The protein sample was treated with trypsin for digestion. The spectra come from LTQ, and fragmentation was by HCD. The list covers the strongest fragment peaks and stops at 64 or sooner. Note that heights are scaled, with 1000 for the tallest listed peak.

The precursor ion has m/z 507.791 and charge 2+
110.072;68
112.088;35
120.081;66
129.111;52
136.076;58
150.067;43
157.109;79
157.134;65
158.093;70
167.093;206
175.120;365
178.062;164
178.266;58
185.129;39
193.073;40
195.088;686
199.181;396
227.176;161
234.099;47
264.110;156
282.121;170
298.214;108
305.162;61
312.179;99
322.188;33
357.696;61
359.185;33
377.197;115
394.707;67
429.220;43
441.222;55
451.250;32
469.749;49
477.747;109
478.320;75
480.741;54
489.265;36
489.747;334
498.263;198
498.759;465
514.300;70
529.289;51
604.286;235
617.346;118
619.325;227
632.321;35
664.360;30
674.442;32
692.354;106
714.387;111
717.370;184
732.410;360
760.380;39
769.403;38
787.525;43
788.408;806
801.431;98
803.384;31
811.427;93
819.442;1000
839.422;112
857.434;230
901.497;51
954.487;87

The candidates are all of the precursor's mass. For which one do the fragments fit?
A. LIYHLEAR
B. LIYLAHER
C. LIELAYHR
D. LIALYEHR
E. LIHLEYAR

D. b and y ion matches: 6 for A, 7 for B, 7 for C, 12 for D and 6 for E.

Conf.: 0.99
What each peak is:
| m/z | ion |
|---|---|
| 788.408 | y6+ |
| 199.181 | a2+ |
| 175.120 | y1+ |
| 604.286 | y4+ |
| 717.370 | y5+ |
| 227.176 | b2+ |
| 298.214 | b3+ |
| 312.179 | y2+ |
| 157.109 | y1-H2O+ |
| 158.093 | y1-NH3+ |
| 110.072 | immonium H |
| 394.707 | y6++ |
| 136.076 | immonium Y |
| 441.222 | y3+ |
| 901.497 | y7+ |
| 112.088 | immonium R-NH3 |
| 359.185 | y5++ |
| 451.250 | y7++ |
Likely also present: GHSLLEMAR (2+, m/z 507.26): b2+ 195.088, b3+ 282.121, y3+ 377.197, y5+ 619.325, y6+ 732.410, y7+ 819.442